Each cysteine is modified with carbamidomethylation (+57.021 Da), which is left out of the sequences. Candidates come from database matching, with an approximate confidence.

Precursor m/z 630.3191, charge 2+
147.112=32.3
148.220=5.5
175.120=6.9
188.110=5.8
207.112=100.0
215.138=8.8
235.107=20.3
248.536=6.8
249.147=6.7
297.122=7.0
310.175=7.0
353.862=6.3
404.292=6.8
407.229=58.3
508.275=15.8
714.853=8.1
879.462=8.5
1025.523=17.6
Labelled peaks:
207.112,a2
407.229,y3
147.112,y1
235.107,b2
1025.523,y8
508.275,y4
215.138,internal-LT
879.462,y7-17
310.175,y2
Best match: AYEQFLTPYK
Confidence: 0.99
Mods: none | Chemical formula: C61H86N12O17 | Calculated monoisotopic mass: 1258.6234 Da | Precursor mass error: +0.2 ppm | Backbone bonds with an ion: 5 of 9 | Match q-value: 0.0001 | Protein's organism: Caenorhabditis elegans | Precursor neutral mass: 1258.624 Da

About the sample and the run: Organism: Caenorhabditis elegans. Experimental condition: material: whole worm lysate, RNA bait pulldown; time: gravid adult; medium: NGM plates with E. coli HB101. Protein digestion was performed with trypsin. The instrument in this experiment was Q Exactive. Where isotope peaks gave a fragment's charge, it was converted to its singly charged m/z.